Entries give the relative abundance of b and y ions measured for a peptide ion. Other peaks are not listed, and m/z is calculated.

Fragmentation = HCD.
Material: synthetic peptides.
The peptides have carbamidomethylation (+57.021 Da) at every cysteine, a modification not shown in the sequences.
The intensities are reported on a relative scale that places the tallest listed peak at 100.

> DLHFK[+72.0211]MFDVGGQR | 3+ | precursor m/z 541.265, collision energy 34
[
175.119;15 y1
229.118;1 b2
258.648;2 y5++
303.178;2 y2
316.162;1 y6++
357.184;7 b5++
360.199;11 y3
366.177;27 b3
417.220;100 y4
422.705;1 b6++
513.246;17 b4
516.289;44 y5
631.316;34 y6
713.362;52 b5
778.384;11 y7
844.402;26 b6
909.425;2 y8
991.471;4 b7
1106.498;15 b8
]

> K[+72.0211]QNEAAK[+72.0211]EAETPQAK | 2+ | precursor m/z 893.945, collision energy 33
[
147.113;7 y1
218.150;50 y2
329.182;45 b2
346.208;5 y3
443.225;12 b3
443.261;100 y4
457.733;2 b7++
544.309;31 y5
572.267;15 b4
643.305;6 b5
673.352;12 y6
714.342;5 b6
744.389;23 y7
785.373;3 b13++
873.431;28 y8
914.458;2 b7
1043.500;2 b8
1073.547;27 y9
1144.584;29 y10
1215.622;27 y11
1243.580;2 b10
1344.664;10 y12
1441.681;4 b12
1458.707;28 y13
1569.739;2 b13
]

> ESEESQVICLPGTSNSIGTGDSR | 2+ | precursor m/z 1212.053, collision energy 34
[
175.119;27 y1
262.151;67 y2
592.269;21 y6
1248.582;100 y13
1361.666;21 y14
1521.696;21 y15
]

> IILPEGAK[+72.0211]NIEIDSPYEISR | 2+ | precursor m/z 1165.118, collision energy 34
[
175.119;33 y1
227.175;69 b2
262.151;22 y2
375.235;19 y3
504.278;20 y4
764.394;35 y6
851.426;100 y7
966.453;54 y8
995.492;17 y17++
1079.537;41 y9
1208.579;76 y10
1321.663;37 y11
1435.706;53 y12
1763.881;34 y15
1989.976;19 y17
]

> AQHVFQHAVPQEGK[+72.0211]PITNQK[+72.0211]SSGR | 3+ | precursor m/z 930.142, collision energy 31
[
175.119;42 y1
200.103;3 b2
232.140;2 y2
319.172;7 y3
337.162;19 b3
406.204;3 y4
424.712;1 b7++
424.715;1 y7++
436.230;18 b4
460.230;9 b8++
475.239;3 y8++
580.307;29 y10++
583.299;6 b5
606.321;2 y5
680.365;12 y11++
711.357;7 b6
815.410;5 b14++
837.426;6 y14++
848.416;12 b7
848.422;12 y7
885.953;21 y15++
919.453;37 b8
949.470;47 y8
1018.522;70 b9
1159.607;100 y10
1226.633;5 y21++
1243.633;3 b11
1372.676;2 b12
1416.744;5 y12
1770.898;4 y15
]